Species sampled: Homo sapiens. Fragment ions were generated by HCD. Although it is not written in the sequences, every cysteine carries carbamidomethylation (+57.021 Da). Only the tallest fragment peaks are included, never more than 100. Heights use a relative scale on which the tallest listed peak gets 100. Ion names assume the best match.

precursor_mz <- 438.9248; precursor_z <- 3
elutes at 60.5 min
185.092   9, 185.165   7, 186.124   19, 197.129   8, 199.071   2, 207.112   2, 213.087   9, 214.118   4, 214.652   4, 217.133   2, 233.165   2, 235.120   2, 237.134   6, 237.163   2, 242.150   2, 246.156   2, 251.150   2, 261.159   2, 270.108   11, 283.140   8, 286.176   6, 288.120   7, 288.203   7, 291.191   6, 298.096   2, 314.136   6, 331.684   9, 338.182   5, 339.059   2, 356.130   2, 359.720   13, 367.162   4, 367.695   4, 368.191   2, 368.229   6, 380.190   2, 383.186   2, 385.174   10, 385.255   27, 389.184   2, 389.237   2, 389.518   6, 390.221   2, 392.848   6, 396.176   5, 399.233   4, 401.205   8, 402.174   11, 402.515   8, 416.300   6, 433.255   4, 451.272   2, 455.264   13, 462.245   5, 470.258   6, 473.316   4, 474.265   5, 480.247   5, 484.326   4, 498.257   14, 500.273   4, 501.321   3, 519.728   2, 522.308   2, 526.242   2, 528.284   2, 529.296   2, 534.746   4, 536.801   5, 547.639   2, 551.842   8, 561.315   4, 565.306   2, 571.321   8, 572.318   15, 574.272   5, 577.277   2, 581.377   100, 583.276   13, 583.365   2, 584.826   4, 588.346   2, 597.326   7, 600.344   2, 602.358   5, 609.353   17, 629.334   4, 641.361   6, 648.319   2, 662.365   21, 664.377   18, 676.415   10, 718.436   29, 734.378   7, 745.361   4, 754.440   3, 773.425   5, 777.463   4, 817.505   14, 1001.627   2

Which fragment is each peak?
288.203 is y2; 385.255 is y3; 484.326 is y4; 581.377 is y5; 291.191 is y5++; 718.436 is y6; 359.720 is y6++; 817.505 is y7; 1001.627 is y9; 501.321 is y9++; 551.842 is y10++; 609.353 is y11++; 213.087 is b2; 314.136 is b3; 385.174 is b4; 498.257 is b5; 597.326 is b6; 734.378 is b7; 367.695 is b7++; 368.229 is y3-NH3; 600.344 is y11-H2O++; 367.162 is b4-H2O; 480.247 is b5-H2O; 185.092 is a2; 470.258 is a5; 197.129 is internal PV; 235.120 is internal HP; 237.134 is internal VH; 270.108 is internal DTA-H2O; 286.176 is internal TAI; 288.120 is internal DTA; 401.205 is internal DTAI; 433.255 is internal VHPV

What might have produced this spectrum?
PDTAIVHPVPIR
Confidence: 0.99

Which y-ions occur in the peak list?
y2, y3, y4, y5, y6, y7, y9, y10 and y11.

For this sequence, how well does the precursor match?
Error +5.3 ppm vs. calculated m/z 438.9225.

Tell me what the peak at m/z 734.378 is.
That's b7 at m/z 734.378, in other words the first 7 residues (PDTAIVH), charge 1+.